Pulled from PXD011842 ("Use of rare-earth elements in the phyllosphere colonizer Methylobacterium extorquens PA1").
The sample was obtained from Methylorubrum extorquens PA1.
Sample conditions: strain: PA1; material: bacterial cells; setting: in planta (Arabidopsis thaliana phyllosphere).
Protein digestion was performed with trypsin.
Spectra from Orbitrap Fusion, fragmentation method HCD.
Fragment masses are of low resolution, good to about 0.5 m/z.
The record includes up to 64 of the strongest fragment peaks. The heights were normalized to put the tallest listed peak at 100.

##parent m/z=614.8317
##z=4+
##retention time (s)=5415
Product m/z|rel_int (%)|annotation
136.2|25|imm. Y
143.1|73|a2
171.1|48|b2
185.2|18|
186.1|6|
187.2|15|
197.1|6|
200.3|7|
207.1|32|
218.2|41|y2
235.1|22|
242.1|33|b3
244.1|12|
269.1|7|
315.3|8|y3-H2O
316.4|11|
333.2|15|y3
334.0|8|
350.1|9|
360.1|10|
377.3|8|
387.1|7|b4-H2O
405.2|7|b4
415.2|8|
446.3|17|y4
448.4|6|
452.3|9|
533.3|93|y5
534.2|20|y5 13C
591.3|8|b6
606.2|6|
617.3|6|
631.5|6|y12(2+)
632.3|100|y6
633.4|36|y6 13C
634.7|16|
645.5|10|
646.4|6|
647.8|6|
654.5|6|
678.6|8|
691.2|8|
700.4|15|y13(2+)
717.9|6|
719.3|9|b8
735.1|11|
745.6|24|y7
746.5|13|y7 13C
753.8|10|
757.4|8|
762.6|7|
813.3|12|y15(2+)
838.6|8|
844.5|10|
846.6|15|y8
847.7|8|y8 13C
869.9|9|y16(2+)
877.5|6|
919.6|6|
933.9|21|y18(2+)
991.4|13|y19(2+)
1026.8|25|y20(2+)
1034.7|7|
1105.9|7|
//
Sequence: GLAYADGAILLHQADTTLVSLDAK
Confidence: 99%
Other contenders: none in contention
Mods: none; Monoisotopic mass: 2455.2959 Da; Intensity explained: 67%; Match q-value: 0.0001; Measured neutral mass: 2455.298 Da